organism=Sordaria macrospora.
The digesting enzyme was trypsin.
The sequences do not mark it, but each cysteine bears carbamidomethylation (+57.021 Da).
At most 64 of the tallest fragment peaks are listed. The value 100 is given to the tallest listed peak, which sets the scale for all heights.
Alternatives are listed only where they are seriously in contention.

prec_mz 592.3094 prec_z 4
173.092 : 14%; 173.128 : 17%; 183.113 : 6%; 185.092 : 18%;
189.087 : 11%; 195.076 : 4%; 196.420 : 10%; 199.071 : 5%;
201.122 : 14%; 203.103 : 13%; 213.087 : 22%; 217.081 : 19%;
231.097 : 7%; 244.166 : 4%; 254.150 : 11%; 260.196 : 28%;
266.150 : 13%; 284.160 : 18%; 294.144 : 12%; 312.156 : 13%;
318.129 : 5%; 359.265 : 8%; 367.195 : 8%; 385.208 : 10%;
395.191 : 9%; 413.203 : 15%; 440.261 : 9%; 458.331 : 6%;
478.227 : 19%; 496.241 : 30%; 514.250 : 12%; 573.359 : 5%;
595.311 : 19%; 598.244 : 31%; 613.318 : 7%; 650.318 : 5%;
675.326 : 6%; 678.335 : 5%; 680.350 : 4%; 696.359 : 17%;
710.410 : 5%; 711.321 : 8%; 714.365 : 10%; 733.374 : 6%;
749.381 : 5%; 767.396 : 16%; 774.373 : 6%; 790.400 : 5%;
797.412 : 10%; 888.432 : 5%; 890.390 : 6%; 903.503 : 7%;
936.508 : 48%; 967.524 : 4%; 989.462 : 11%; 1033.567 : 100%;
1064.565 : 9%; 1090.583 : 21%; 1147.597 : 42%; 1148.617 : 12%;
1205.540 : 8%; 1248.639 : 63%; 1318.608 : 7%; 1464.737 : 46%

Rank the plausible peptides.
ETVTTVTAVSETGGPPEHDVVLK (0.99)

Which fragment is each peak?
260.196 = y2 +LK, 359.265 = y3 +V, 458.331 = y4 +V, 573.359 = y5 +D, 710.410 = y6 +H, 936.508 = y8 +PE, 1033.567 = y9 +P, 1090.583 = y10 +G, 1147.597 = y11 +G, 1248.639 = y12 +T, 1464.737 = y14 +SE, 231.097 = b2 +ET, 680.350 = y13-H2O++, 213.087 = b2-H2O, 312.156 = b3-H2O, 413.203 = b4-H2O, 514.250 = b5-H2O, 613.318 = b6-H2O, 714.365 = b7-H2O, 888.432 = b18-H2O++, 203.103 = a2, 173.092 = int. TA, 173.128 = int. TV-CO, 183.113 = int. TV-H2O, 189.087 = int. SE-CO, 199.071 = int. SE-H2O, 201.122 = int. TV, 217.081 = int. SE, 318.129 = int. SET

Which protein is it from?
AMP-activated protein kinase glycogen-binding domain-containing protein (SMACR_07073, A0A8S8ZLW7), residues 154 to 176.

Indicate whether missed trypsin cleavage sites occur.
No site was missed.

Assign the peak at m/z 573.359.
At m/z 573.359: y5, corresponding to the last 5 residues (DVVLK), charge 1+.

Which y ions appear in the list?
y2, y3, y4, y5, y6, y8, y9, y10, y11, y12 and y14.